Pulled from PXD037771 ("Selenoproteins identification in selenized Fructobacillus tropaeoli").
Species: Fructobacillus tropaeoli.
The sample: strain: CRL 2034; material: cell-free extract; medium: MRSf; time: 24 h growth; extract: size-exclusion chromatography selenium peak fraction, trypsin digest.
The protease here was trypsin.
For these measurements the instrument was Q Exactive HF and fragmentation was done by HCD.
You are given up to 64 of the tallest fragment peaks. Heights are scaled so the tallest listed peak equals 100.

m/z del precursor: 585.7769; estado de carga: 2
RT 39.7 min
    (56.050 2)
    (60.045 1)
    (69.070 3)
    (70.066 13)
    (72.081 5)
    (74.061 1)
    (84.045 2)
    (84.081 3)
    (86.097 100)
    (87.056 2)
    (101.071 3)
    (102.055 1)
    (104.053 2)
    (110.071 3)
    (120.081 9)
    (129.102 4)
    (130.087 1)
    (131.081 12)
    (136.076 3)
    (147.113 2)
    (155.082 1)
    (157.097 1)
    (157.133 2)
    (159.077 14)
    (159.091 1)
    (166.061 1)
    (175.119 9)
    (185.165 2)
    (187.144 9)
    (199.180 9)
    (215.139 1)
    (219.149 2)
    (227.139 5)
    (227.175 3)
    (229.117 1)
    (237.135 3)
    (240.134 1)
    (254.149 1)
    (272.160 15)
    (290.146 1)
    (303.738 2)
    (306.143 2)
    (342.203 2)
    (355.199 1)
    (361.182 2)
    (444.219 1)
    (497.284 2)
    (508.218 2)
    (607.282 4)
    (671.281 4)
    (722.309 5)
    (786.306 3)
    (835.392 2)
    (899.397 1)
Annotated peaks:
  175.119 y1
  290.146 y2
  361.182 y3
  508.218 y4
  671.281 y5
  786.306 y6
  899.397 y7
  159.077 b2
  272.160 b3
  444.219 y4-CH4SO
  607.282 y5-CH4SO
  722.309 y6-CH4SO
  835.392 y7-CH4SO
  254.149 b3-H2O
  60.045 a1
  131.081 a2
  199.180 internal-IL-CO
  227.175 internal-IL
  229.117 internal-LD
  342.203 internal-ILD
  86.097 imm. L/I
  104.053 imm. M
  136.076 imm. Y
Rank 1: SAILDYM(ox)ADR
Confidence: 0.99
PTMs: oxidation on M7
Bond coverage: 8 of 9
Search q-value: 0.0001
Order not fixed by the main ion series: S1-A2